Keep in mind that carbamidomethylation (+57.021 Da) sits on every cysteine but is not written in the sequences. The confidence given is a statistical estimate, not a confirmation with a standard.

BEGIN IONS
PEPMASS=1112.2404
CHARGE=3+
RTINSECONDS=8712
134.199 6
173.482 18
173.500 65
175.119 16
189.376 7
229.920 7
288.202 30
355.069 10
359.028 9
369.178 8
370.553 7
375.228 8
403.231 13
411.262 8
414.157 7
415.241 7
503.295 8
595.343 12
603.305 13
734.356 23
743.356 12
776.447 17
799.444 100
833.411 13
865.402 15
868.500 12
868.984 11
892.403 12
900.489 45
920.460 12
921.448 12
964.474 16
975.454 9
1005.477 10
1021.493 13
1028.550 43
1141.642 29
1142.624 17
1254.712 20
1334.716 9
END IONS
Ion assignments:
175.119: y1
288.202: y2
369.178: SPSP internal
375.228: y3
411.262: PSLL internal
503.295: y4
595.343: PSPSLL internal
776.447: y14++
799.444: y7
865.402: b8
868.500: y16++
892.403: b17++
900.489: y8
964.474: b9
975.454: b19-H2O++
1028.550: y9
1141.642: y10
1254.712: y11
Shortlist:
1) VDSPSHELVTSSLCSPSPSLLLQTPQAQSLR (prob. 90%)
Molecular formula: C142H236N40O50S | Monoisotopic mass: 3333.6875 Da | Precursor mass error: +3.6 ppm | Intensity explained: 58% | Bond coverage: 13 of 30 | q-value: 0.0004 | Protein match: Death domain-associated protein 6 (Daxx, O35613) | Residues: 685-715 | Species: Mus musculus | Measured neutral mass: 3333.699 Da

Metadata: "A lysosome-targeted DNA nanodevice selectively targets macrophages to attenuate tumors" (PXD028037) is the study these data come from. Sample source (organism): Mus musculus. Cells lysed in 4% sodium deoxycholate, reduced with DTT, alkylated with iodoacetamide, trypsin digested overnight, SDC removed by TFA precipitation, desalted on Oasis HLB µElution plate; LC-MS/MS on Orbitrap Fusion Lumos. Protease for the digest: trypsin. The peptide ions were fragmented by HCD; the mass spectrometer was Orbitrap Fusion Lumos.